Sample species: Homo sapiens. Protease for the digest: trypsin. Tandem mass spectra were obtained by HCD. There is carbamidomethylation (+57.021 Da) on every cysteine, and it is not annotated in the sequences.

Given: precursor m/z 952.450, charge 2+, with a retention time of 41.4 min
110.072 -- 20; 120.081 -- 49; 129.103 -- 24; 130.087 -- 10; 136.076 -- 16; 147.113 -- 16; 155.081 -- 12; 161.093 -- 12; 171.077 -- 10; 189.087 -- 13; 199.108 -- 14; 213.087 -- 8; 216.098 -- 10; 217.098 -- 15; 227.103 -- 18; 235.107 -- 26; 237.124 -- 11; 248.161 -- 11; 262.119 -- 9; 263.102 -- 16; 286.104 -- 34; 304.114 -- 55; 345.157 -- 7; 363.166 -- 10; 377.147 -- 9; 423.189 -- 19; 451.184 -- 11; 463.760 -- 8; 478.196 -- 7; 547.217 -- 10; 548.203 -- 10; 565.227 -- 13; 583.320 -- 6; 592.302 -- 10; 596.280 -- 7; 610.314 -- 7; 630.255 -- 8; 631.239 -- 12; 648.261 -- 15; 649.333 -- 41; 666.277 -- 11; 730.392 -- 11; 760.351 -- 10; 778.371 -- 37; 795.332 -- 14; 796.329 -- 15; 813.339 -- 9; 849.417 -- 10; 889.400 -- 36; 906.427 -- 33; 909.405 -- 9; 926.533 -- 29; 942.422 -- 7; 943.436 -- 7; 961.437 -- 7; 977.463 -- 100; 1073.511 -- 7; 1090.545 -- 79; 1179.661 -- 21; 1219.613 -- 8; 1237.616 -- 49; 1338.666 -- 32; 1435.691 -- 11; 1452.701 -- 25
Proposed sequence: TSDFNTFLAQEGCTKGK
Est. probability: 90%
PTMs: only the fixed ones; Cleavages seen: 7 of 16; From protein: Cysteine and histidine-rich domain-containing protein 1 (CHORDC1, Q9UHD1); Residues: 199-215; Species: Homo sapiens; Neutral mass: 1902.885 Da
Explained peaks: y1 147.11, b2 189.09, b3 304.11, b4 451.18, b5 565.23, b6 666.28, b7 813.34, y1-H2O 129.10, y1-NH3 130.09, y9-NH3 961.44, b2-H2O 171.08, b3-H2O 286.10, b5-H2O 547.22, b5-NH3 548.20, b6-H2O 648.26, b7-H2O 795.33, b8-NH3 909.41, a2 161.09, a4 423.19, parent-H2O 2+ 943.44, int(FNT-H2O) 345.16, int(FNT) 363.17, int(DFN) 377.15, int(DFNT) 478.20, imm. F 120.08